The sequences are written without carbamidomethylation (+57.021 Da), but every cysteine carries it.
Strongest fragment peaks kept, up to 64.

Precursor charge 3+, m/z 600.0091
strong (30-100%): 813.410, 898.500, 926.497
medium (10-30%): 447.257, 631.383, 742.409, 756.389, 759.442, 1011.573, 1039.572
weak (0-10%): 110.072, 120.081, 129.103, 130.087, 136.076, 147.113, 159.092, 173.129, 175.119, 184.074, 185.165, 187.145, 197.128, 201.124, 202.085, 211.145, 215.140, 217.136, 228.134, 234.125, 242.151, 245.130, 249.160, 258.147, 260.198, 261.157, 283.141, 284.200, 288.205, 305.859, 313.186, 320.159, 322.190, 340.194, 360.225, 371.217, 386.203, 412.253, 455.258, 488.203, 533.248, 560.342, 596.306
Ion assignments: y1 +K 147.113, y3 +NV 360.225, y4 +S 447.257, y5 +L 560.342, y6 +A 631.383, y7 +Q 759.442, b6 756.389, b7 +G 813.410, b8 +L 926.497, b9 +L 1039.572, y1-H2O 129.103, y1-NH3 130.087, y7-NH3 742.409, y7-H2O^2 371.217, a8 898.500, LS-CO internal 173.129, LS internal 201.124, SN internal 202.085, LQ internal 242.151, GLL internal 284.200, LQA internal 313.186, ALSN internal 386.203, GLLQ internal 412.253
Proposed peptides:
#1 IRELEDGLLQALSNVK: 0.99
Chemical formula: C78H136N22O26
Error: +3.3 ppm
Backbone bonds with an ion: 9 of 15
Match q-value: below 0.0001

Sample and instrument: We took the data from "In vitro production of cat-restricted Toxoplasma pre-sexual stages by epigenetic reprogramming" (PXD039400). Species listed for the study: Homo sapiens and Toxoplasma gondii RH. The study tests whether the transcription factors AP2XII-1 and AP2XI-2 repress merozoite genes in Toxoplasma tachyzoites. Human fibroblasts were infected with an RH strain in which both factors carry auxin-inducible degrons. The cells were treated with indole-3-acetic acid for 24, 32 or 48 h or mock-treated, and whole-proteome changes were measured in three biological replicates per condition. The enzyme used for digestion was trypsin. The mass spectrometer used for acquisition was Q Exactive HF.